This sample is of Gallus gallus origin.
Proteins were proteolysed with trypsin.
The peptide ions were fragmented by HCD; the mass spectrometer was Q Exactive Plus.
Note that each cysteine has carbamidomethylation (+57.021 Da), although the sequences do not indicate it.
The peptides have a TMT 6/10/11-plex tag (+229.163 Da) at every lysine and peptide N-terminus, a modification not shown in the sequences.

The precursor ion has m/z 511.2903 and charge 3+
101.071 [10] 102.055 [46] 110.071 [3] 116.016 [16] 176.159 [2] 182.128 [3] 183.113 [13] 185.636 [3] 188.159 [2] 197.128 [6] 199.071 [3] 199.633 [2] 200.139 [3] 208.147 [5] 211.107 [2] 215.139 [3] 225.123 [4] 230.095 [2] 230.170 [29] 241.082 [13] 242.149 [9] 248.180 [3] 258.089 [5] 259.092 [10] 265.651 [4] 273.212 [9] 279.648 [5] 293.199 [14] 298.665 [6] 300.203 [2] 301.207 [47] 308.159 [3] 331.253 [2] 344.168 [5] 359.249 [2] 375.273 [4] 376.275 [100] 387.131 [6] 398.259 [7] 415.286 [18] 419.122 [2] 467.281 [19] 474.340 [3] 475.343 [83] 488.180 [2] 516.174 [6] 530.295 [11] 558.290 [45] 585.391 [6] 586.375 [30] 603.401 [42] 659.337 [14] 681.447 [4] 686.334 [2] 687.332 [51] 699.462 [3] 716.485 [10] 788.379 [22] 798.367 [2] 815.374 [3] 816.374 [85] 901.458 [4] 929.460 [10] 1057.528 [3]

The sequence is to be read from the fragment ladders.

The precursor at m/z 511.2903, charge 3+, has a neutral mass of 1530.849 Da.

y-ion series, C-terminus onward, starting at 19.018 (water plus a proton):
y1 376.275: +357.257 = K(+229.16)
y2 475.343: +99.068 = V
y3 603.401: +128.058 = Q
y4 716.485: +113.084 = L/I
Remainder from the last y ion to MH+: 815.37 = a gap of unknown composition

b series, N-terminal end first, starting from the mass of a proton (1.007):
b1 301.207: +300.200 = A with the terminal +229.16
b2 398.259: +97.052 = P
b3 558.290: +160.031 = C(+57.02)
b4 687.332: +129.042 = E
b5 816.374: +129.042 = E
b6 929.460: +113.086 = L/I
Spacing between the final b ion and MH+ minus water: 584.39 = a gap of unknown composition

The match is APCEELQVK (calculated mass 1530.848 Da). The ladders do not distinguish L from I.

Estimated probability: 99%
Peak identities: 101.07 = immonium Q, 102.06 = immonium E, 230.10 = internal PC-CO, 230.17 = whole tag, 241.08 = internal EE-H2O, 242.15 = internal LQ, 258.09 = internal PC, 259.09 = internal EE, 273.21 = a1, 301.21 = b1, 359.25 = y1-NH3, 376.28 = y1, 387.13 = internal PCE, 398.26 = b2, 419.12 = internal CEE, 475.34 = y2, 516.17 = internal PCEE, 530.30 = a3, 558.29 = b3, 585.39 = y3-H2O, 586.38 = y3-NH3, 603.40 = y3, 659.34 = a4, 687.33 = b4, 699.46 = y4-NH3, 716.49 = y4, 788.38 = a5, 798.37 = b5-H2O, 816.37 = b5, 901.46 = a6, 929.46 = b6